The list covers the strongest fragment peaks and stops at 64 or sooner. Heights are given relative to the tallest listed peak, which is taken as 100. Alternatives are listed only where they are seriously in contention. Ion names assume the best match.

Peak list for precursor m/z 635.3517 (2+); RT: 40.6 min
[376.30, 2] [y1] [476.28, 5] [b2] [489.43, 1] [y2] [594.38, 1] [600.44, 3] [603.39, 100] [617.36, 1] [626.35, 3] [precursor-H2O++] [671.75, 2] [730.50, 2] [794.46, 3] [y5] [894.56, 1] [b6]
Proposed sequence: (tmt)-MDM(ox)GTIK(tmt) [low, 45%]; else (tmt)-MDGM(ox)TIK(tmt) [very low, 30%]
The evidence is split between these peptides.
Measured neutral mass: 1268.689 Da

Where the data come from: The biological source of the sample is Homo sapiens. The sample: run type: fraction series; strain: Jurkat; material: cells; health: T-cell acute lymphoblastic leukemia cell line; time: 4 hours; tmt channels: vehicle (DMSO) x3, ALV1 1 µM, ALV2 1 µM; fraction: 7. Enzyme: trypsin. Acquisition details: instrument Orbitrap Fusion Lumos, fragmentation CID. Fragment tolerance: 0.5 m/z.